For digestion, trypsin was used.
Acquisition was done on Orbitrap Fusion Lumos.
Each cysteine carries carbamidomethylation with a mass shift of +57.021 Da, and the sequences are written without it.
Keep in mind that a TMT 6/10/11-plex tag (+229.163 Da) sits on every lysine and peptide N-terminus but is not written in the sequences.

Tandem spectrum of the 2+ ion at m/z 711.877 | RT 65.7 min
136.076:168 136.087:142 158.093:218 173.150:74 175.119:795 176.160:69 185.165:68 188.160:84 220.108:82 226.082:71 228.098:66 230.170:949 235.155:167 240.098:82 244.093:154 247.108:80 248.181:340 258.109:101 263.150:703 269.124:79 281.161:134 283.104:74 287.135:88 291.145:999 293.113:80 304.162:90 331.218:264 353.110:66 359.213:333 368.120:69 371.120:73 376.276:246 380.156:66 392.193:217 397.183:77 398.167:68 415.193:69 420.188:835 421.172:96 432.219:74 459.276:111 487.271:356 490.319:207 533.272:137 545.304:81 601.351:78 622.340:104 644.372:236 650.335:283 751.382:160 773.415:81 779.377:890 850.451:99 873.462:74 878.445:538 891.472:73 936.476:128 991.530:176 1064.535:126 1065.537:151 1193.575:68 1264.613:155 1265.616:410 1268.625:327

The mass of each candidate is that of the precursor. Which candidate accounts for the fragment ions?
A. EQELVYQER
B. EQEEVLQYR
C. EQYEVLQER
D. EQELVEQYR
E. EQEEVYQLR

C
Counting the matched b and y ions gives 8 for A, 5 for B, 14 for C, 5 for D and 5 for E.

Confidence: confident, 99%
Labelled peaks: 136.076 is immonium Y, 158.093 is y1-NH3, 175.119 is y1, 230.170 is tag ion, 287.135 is y2-NH3, 304.162 is y2, 331.218 is a1, 359.213 is b1, 415.193 is y3-NH3, 421.172 is int. QYE, 432.219 is y3, 459.276 is a2, 487.271 is b2, 545.304 is y4, 622.340 is a3, 644.372 is y5, 650.335 is b3, 751.382 is a4, 773.415 is y6, 779.377 is b4, 850.451 is a5, 878.445 is b5, 936.476 is y7, 991.530 is b6, 1064.535 is y8, 1065.537 is y8 iso1